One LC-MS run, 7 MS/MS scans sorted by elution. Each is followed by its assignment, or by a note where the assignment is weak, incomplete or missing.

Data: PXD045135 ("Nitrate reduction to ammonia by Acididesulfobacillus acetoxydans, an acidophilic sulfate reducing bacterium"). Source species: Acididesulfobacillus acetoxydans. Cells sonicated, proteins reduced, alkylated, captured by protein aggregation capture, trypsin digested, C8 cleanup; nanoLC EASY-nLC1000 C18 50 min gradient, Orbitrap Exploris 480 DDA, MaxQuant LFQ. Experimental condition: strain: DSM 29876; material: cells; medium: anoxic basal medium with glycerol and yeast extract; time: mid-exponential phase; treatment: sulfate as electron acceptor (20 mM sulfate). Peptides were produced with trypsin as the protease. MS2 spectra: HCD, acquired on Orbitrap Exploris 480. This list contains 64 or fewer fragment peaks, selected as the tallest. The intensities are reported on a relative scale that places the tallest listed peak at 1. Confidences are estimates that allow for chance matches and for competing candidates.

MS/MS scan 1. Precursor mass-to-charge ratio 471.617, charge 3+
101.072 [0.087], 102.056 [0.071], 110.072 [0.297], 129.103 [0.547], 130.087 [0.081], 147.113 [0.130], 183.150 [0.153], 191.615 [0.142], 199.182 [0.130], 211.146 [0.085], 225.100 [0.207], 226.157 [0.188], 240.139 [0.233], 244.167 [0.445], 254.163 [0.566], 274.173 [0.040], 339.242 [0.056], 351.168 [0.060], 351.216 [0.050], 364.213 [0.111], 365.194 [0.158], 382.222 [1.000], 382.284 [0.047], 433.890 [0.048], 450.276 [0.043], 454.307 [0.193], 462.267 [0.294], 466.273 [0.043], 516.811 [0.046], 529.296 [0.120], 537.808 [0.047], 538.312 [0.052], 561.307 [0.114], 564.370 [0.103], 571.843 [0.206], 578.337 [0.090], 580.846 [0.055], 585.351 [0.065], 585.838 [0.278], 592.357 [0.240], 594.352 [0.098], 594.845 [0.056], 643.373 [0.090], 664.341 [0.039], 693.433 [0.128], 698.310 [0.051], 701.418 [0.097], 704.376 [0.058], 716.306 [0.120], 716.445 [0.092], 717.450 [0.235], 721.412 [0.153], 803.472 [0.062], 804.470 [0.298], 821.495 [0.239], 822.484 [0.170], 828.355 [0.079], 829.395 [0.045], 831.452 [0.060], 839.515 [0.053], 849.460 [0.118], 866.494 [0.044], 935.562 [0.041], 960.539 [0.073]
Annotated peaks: no assignments
Call: none found

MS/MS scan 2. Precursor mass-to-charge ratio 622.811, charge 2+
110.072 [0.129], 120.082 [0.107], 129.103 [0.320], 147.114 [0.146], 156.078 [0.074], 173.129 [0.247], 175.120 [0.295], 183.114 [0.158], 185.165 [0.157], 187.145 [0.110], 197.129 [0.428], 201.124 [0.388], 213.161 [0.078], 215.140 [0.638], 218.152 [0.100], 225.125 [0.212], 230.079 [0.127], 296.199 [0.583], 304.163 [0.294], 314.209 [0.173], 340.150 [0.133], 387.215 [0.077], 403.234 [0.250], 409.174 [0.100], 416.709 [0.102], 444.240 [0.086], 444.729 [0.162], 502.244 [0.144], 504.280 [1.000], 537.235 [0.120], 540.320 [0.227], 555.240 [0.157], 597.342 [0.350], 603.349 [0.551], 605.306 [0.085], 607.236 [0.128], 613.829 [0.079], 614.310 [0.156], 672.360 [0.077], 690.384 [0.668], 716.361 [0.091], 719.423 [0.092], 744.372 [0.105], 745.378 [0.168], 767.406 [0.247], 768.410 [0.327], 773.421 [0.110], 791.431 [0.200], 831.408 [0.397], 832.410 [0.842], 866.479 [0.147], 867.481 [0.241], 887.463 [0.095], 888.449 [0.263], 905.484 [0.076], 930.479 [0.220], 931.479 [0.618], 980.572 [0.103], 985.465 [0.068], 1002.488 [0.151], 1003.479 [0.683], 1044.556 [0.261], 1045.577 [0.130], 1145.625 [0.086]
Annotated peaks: 175.120 -> y1; 215.140 -> a2; 225.125 -> b2-H2O; 304.163 -> y2; 340.150 -> b3; 387.215 -> y7-H2O 2+; 403.234 -> y3; 444.240 -> y8-H2O 2+; 444.729 -> y8-NH3 2+; 504.280 -> y4; 537.235 -> b5-H2O; 555.240 -> b5; 603.349 -> y5; 690.384 -> y6; 773.421 -> y7-H2O; 791.431 -> y7; 887.463 -> y8-H2O; 888.449 -> y8-NH3; 985.465 -> y9-NH3; 1002.488 -> y9
Call: EID(-18.01)NTSVTVER (fairly confident, 85%); else something unlisted (doubtful, 15%)
PTMs: dehydration on D3
Chemical formula: C51H85N15O21
Bond coverage: 9 of 10
Taxon: Acididesulfobacillus acetoxydans
Residues the ladder does not order: E1-I2

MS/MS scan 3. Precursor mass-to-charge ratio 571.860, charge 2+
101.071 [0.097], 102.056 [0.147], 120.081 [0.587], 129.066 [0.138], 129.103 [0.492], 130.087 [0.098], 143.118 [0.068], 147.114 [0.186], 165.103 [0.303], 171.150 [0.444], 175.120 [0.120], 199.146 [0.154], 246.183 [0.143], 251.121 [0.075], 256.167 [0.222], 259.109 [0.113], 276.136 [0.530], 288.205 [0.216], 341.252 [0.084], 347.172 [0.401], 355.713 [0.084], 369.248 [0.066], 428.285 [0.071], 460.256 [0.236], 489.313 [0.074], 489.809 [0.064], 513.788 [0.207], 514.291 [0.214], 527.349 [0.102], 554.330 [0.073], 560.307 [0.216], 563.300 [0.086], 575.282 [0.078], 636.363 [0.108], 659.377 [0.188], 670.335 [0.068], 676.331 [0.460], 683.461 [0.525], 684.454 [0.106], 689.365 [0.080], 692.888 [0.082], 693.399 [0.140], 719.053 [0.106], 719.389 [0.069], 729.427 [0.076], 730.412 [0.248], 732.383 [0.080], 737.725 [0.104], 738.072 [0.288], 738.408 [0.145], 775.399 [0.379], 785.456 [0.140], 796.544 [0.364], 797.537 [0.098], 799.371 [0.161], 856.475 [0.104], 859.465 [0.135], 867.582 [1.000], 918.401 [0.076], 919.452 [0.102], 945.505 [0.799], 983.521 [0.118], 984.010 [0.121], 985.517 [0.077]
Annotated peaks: 101.071 -> a2; 120.081 -> immonium F; 129.066 -> b2; 129.103 -> y1-H2O; 130.087 -> y1-NH3; 147.114 -> y1; 276.136 -> b3; 347.172 -> b4; 460.256 -> b5; 683.461 -> y6; 796.544 -> y7; 867.582 -> y8
Call: GAFALVVLS(-18.01)RK (leaning, 80%); else FQAILPLRGK (doubtful, 5%); else something unlisted (doubtful, 15%)
More than one sequence is compatible with the scan.

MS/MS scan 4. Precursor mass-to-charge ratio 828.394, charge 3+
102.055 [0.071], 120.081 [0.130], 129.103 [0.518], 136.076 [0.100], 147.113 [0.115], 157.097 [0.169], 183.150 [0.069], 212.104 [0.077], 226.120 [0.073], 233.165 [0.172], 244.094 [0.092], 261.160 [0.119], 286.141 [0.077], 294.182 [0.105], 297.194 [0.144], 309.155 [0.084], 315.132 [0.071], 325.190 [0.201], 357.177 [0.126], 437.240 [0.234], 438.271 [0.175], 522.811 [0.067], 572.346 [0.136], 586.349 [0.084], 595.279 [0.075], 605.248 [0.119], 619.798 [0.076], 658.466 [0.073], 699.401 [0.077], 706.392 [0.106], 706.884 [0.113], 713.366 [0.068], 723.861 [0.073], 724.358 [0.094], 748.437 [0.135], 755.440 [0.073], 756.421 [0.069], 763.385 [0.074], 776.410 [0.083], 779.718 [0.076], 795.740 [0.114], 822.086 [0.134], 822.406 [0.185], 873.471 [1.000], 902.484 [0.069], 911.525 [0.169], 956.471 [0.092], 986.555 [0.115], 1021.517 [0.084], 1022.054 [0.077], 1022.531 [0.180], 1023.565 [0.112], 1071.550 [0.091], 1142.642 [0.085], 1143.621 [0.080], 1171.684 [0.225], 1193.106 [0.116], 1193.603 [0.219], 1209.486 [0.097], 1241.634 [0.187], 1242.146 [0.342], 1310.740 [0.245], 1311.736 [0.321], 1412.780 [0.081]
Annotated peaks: 102.055 -> immonium E; 120.081 -> immonium F; 129.103 -> y1-H2O; 136.076 -> immonium Y; 147.113 -> y1; 294.182 -> y2; 595.279 -> y5; 605.248 -> y11 2+; 902.484 -> b7; 1209.486 -> y11
Call: LYDHLFLKENPDDTGEGEDFK as its M+1 isotope (leaning, 80%); else something unlisted (doubtful, 20%)

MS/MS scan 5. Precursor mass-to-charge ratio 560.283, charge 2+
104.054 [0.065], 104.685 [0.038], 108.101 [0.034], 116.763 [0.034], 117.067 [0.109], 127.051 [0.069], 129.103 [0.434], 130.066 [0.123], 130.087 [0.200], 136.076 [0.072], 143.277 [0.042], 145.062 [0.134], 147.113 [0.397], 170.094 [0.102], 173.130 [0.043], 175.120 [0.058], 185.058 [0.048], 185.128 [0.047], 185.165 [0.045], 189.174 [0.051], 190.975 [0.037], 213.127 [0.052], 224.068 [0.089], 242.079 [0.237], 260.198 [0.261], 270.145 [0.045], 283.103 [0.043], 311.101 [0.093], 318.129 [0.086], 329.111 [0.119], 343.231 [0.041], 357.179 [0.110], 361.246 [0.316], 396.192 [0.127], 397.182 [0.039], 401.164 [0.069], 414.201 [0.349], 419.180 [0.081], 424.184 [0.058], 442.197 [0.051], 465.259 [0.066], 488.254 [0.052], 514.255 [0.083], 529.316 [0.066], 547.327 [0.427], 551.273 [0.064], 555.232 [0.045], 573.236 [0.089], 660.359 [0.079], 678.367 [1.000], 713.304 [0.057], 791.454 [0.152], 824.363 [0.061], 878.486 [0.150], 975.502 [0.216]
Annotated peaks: 104.054 -> immonium M; 117.067 -> a2; 127.051 -> b2-H2O; 129.103 -> y1-H2O; 130.087 -> y1-NH3; 145.062 -> b2; 147.113 -> y1; 185.058 -> internal SD(-18.01); 224.068 -> b3-H2O; 242.079 -> b3; 260.198 -> y2; 311.101 -> b4-H2O; 318.129 -> internal MW; 329.111 -> b4; 361.246 -> y3; 401.164 -> internal MWT-H2O; 414.201 -> a5; 419.180 -> internal MWT; 424.184 -> b5-H2O; 442.197 -> b5; 488.254 -> y8 2+; 529.316 -> y4-H2O; 547.327 -> y4; 551.273 -> precursor-H2O 2+; 555.232 -> b6-H2O; 573.236 -> b6; 660.359 -> y5-H2O; 678.367 -> y5; 791.454 -> y6; 878.486 -> y7; 975.502 -> y8
Call: GSD(-18.01)SIMWTLK (fairly confident, 90%)
PTMs: dehydration on D3
Chemical formula: C50H78N12O15S
Bond coverage: 8 of 9
Taxon: Acididesulfobacillus acetoxydans
Residues the ladder does not order: G1-S2

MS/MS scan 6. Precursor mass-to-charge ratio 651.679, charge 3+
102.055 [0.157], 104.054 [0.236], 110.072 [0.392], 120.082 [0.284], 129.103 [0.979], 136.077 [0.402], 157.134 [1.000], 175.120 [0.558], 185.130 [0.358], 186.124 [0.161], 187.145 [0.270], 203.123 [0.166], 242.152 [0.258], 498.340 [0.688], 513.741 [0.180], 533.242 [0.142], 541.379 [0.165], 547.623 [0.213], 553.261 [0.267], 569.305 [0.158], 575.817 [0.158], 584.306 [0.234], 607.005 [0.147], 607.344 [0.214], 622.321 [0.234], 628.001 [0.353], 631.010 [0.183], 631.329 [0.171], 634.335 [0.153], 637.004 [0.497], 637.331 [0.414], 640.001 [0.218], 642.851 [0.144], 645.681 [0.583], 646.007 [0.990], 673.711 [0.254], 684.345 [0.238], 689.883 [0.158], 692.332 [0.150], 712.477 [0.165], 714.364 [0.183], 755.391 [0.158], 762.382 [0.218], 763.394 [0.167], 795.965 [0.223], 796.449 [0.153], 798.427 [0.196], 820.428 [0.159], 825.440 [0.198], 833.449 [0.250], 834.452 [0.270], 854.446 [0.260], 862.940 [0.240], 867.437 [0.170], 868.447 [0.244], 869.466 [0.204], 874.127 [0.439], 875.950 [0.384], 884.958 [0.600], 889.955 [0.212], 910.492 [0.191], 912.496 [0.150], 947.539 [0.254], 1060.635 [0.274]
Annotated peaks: 102.055 -> immonium E; 120.082 -> immonium F; 157.134 -> a2; 175.120 -> y1; 185.130 -> b2; 498.340 -> y4; 513.741 -> b9 2+; 628.001 -> y16 3+; 645.681 -> precursor-H2O 3+; 646.007 -> precursor-NH3 3+; 689.883 -> y12 2+; 712.477 -> y6; 763.394 -> y13 2+; 820.428 -> y14 2+; 875.950 -> y15-H2O 2+; 884.958 -> y15 2+; 889.955 -> b16 2+
Call: AIENFDIGKTNTIPLIR with a calcium ion in place of two protons (+37.947 Da) (unlocalised) (fairly confident, 90%)
Taxon: Acididesulfobacillus acetoxydans

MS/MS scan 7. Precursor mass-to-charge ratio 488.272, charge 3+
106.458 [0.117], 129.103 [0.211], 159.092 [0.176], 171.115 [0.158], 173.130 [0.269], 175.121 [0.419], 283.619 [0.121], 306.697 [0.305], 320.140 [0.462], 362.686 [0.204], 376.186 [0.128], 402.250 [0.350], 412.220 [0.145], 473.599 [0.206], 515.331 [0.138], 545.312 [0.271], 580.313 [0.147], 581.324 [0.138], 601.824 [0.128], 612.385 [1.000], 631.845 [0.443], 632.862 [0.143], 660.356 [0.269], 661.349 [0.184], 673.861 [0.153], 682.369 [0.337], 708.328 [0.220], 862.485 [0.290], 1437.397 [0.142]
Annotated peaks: 171.115 -> internal LG; 173.130 -> a2; 175.121 -> y1; 306.697 -> y5 2+; 402.250 -> y3; 515.331 -> y4; 581.324 -> y10 2+; 612.385 -> y5; 631.845 -> y11 2+; 673.861 -> y12-NH3 2+; 682.369 -> y12 2+
Call: VTTLGELVPILNR with a calcium ion in place of two protons (+37.947 Da) (unlocalised) (fairly confident, 90%)
Taxon: Acididesulfobacillus acetoxydans